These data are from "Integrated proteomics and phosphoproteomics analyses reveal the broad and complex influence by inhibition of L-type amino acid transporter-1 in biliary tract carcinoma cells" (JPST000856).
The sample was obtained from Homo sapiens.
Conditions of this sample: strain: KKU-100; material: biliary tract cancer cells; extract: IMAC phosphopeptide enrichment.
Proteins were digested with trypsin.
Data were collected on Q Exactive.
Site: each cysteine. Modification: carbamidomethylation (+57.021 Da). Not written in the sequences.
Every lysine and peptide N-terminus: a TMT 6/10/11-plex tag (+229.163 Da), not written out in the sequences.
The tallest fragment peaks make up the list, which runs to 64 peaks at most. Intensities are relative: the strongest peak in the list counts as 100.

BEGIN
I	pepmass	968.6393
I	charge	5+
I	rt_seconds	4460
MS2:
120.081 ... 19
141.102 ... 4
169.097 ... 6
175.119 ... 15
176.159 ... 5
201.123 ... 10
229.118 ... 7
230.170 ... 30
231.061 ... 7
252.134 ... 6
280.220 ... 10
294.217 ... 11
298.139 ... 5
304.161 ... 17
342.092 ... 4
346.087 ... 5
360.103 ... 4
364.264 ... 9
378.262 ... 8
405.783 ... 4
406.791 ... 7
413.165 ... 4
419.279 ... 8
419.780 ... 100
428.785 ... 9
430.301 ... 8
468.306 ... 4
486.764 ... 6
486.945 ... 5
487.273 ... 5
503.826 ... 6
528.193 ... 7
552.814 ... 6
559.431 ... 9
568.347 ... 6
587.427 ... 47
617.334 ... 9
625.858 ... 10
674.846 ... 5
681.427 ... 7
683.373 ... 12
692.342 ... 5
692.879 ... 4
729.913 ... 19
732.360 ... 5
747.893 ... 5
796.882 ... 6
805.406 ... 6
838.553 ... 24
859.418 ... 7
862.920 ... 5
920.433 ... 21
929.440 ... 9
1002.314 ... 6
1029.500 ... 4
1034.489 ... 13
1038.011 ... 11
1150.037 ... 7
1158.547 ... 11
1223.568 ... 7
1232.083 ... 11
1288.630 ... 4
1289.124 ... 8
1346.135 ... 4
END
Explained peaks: 175.12 [y1 +R], 304.16 [y2 +E], 486.76 [y8 2+], 729.91 [y10 2+ +KE], 486.95 [y10 3+], 1038.01 [y15 2+], 692.34 [y15 3+], 587.43 [b1 +K], 294.22 [b1 2+], 378.26 [b3 2+ +PA], 552.81 [b6 2+ +T[+79.9663]PA], 617.33 [b7 2+ +E], 674.85 [b8 2+ +D], 732.36 [b9 2+ +D], 796.88 [b10 2+ +E], 1029.50 [y15-NH3 2+], 1158.55 [y18-H3PO4 2+], 1232.08 [y19-H3PO4 2+], 1288.63 [y20-H3PO4 2+], 1346.14 [y21-H3PO4 2+], 838.55 [b4-H3PO4], 419.78 [b4-H3PO4 2+], 468.31 [b5-H3PO4 2+], 503.83 [b6-H3PO4 2+], 568.35 [b7-H3PO4 2+], 625.86 [b8-H3PO4 2+], 683.37 [b9-H3PO4 2+], 747.89 [b10-H3PO4 2+], 805.41 [b11-H3PO4 2+], 862.92 [b12-H3PO4 2+], 920.43 [b13-H3PO4 2+], 1034.49 [b15-H3PO4 2+], 559.43 [a1], 141.10 [internal PA-CO], 169.10 [internal PA], 201.12 [internal DI-CO], 229.12 [internal DI], 231.06 [internal DD], 298.14 [internal PAE], 342.09 [internal EDD-H2O], 346.09 [internal DDD], 360.10 [internal EDD], 413.17 [internal PAED], 528.19 [internal PAEDD], 120.08 [imm. F], 230.17 [whole tag], 1289.12 [y20-H3PO4 2+ M+1]
Top candidate: KPAT[+79.9663]PAEDDEDDDIDLFGS[+79.9663]DNEEEDKEAAQLREER - very high
PTMs: phosphorylation on T4 and phosphorylation on S19
Calculated mass: 4838.1577 Da
Precursor error: +0.5 ppm
Bond coverage: 12 of 34
Source protein: Elongation factor 1-delta (EEF1D, P29692)
Protein's organism: Homo sapiens
Residues the ladder does not order: P2-A3, T4-A6, D11-D20, N21-D25, K26-E27, A28-E33